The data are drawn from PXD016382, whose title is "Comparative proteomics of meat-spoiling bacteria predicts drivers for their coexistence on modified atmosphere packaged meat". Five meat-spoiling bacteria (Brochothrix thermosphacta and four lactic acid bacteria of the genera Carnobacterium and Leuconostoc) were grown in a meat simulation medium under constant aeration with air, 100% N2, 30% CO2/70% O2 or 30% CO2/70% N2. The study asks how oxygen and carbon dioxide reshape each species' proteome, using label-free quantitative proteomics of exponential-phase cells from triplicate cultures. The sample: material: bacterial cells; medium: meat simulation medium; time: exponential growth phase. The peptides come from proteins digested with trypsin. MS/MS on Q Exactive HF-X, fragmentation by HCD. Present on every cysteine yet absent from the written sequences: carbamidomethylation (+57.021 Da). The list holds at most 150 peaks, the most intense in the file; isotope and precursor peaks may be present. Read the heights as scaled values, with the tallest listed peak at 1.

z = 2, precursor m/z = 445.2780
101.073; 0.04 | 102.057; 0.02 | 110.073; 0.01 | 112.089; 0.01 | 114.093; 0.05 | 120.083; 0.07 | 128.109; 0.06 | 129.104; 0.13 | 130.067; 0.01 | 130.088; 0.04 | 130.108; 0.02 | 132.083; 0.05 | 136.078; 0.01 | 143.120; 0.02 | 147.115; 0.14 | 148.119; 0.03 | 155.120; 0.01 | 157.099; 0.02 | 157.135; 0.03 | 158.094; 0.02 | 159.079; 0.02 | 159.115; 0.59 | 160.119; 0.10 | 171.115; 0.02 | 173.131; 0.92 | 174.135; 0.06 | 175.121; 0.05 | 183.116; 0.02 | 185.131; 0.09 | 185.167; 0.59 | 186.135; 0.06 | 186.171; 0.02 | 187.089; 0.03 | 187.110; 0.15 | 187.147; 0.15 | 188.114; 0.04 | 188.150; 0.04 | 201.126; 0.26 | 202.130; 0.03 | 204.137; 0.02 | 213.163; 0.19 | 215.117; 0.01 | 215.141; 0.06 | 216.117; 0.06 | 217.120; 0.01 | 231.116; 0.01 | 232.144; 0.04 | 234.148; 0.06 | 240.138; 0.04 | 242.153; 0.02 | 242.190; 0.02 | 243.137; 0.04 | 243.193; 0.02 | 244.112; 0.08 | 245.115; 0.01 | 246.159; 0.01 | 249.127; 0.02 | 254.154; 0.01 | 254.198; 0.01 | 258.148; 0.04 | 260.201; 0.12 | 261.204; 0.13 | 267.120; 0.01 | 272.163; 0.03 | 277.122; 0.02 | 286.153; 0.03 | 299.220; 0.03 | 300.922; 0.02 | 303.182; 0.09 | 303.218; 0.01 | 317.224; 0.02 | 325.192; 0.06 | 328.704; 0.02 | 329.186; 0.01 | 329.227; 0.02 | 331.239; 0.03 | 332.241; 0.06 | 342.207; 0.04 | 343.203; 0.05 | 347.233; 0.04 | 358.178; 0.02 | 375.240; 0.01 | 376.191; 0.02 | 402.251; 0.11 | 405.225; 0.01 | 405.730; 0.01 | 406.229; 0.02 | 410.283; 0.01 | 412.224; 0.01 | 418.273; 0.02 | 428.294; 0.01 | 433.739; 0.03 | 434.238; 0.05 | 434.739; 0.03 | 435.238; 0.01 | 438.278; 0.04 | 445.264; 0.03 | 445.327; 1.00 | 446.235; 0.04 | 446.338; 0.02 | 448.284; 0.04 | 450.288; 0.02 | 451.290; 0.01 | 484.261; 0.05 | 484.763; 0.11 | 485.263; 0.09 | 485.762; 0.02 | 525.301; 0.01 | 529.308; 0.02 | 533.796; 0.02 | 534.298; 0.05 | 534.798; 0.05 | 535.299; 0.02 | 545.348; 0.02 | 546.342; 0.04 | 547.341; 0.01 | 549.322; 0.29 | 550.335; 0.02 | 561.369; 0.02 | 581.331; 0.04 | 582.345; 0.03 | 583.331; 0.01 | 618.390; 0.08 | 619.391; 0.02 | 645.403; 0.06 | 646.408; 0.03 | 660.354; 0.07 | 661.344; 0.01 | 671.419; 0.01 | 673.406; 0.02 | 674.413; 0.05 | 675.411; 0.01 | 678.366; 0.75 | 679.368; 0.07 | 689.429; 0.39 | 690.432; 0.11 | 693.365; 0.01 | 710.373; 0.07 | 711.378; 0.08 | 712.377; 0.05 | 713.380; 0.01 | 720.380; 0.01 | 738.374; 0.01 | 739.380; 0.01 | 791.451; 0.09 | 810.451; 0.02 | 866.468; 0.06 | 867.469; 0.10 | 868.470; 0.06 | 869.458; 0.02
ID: SIAGLTISK, probability 99%
Calculated mass: 888.5280 Da
Explained intensity: 24%
Residues whose order the peaks leave open: S1-I2
Matched peaks: 173.131 -> a2, 689.429 -> y7, 201.126 -> b2, 147.115 -> y1, 129.104 -> y1-H2O, 690.432 -> y7 isotope, 618.390 -> y6, 174.135 -> a2 isotope, 234.148 -> y2, 343.203 -> AGLT internal, 448.284 -> y4, 347.233 -> y3, 130.088 -> y1-NH3, 148.119 -> y1 isotope, 202.130 -> b2 isotope, 272.163 -> b3, 130.108 -> y1-H2O isotope, 619.391 -> y6 isotope, 242.153 -> IAG internal, 183.116 -> b2-H2O, 561.369 -> y5, 254.154 -> b3-H2O, 671.419 -> y7-H2O, 329.186 -> b4
Probable second peptide in the scan: VIEFVAGR (2+, m/z 445.76): 175.121 -> y1, 213.163 -> b2, 232.144 -> y2, 303.182 -> y3, 342.207 -> b3, 402.251 -> y4, 549.322 -> y5, 678.366 -> y6, 791.451 -> y7